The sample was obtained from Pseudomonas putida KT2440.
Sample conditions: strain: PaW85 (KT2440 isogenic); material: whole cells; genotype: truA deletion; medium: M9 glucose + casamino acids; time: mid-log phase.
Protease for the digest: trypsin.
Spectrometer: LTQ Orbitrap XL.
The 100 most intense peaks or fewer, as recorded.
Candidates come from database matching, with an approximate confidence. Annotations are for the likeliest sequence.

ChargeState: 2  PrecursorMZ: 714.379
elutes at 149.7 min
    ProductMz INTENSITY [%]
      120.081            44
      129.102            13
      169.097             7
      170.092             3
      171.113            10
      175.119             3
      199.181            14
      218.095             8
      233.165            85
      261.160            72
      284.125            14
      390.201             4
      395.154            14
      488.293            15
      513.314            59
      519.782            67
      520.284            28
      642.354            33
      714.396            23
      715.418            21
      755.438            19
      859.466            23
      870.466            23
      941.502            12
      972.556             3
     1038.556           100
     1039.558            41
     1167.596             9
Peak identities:
175.119 y1
513.314 y5
642.354 y6
755.438 y7
870.466 y8
941.502 y9
1038.556 y10
519.782 y10(2+)
1167.596 y11
261.160 b2
390.201 b3
233.165 a2
169.097 int(PA)
171.113 int(AV)
284.125 int(PAD)
120.081 imm. F
520.284 y10(2+) iso1
1039.558 y10 iso1
Suggested sequence: FLEPADIEPAAVR 0.99
Molecular formula: C65H102N16O20
Calculated monoisotopic mass: 1426.7456 Da
Share of listed intensity explained: 82%
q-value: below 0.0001
Protein: HTH-type transcriptional regulator MetR (metR-I, Q88NZ0)
Position in protein: 208-220
Neutral mass: 1426.743 Da
Residues whose order the peaks leave open: F1-L2, P9-V12